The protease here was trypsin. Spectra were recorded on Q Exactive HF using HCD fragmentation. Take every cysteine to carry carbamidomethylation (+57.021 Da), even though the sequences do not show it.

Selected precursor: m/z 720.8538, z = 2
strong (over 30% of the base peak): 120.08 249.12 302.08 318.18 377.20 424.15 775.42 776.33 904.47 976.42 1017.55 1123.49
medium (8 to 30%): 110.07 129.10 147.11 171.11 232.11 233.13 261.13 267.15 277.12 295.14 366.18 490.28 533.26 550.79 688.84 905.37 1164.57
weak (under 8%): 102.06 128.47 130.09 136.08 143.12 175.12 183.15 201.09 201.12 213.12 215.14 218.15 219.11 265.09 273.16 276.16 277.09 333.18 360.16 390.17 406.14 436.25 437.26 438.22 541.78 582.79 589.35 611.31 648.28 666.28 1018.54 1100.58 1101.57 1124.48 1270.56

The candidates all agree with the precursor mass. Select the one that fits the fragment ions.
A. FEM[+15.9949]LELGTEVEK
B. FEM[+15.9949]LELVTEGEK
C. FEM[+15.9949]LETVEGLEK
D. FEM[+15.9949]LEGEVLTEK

Best fit: D

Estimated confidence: 0.90
Fragment annotation:
* 120.08 = imm(F)
* 904.47 = y8+
* 775.42 = y7+
* 424.15 = b3+
* 1017.55 = y9+
* 249.12 = a2+
* 377.20 = y3+
* 277.12 = b2+
* 147.11 = y1+
* 129.10 = y1-H2O+
* 1164.57 = y10+
* 490.28 = y4+
* 233.13 = internal M[+15.9949]L-CO
* 688.84 = prec-CH4SO++
* 261.13 = internal M[+15.9949]L
* 550.79 = y10-CH4SO++
* 589.35 = y5+
* 582.79 = y10++
* 390.17 = internal EM[+15.9949]L
* 1100.58 = y10-CH4SO+
* 276.16 = y2+
* 666.28 = b5+
* 102.06 = imm(E)
* 360.16 = b3-CH4SO+
* 406.14 = b3-H2O+
* 277.09 = internal EM[+15.9949]
* 215.14 = internal LT
* 130.09 = y1-NH3+
Likely also present: VAFFAEGADAEDAK, 2+, precursor 720.84. Ions: b2+ 171.11, y2+ 218.15, b3+ 318.18, y3+ 333.18, y5+ 533.26, y6+ 648.28, y10+ 976.42, y11+ 1123.49, y12+ 1270.56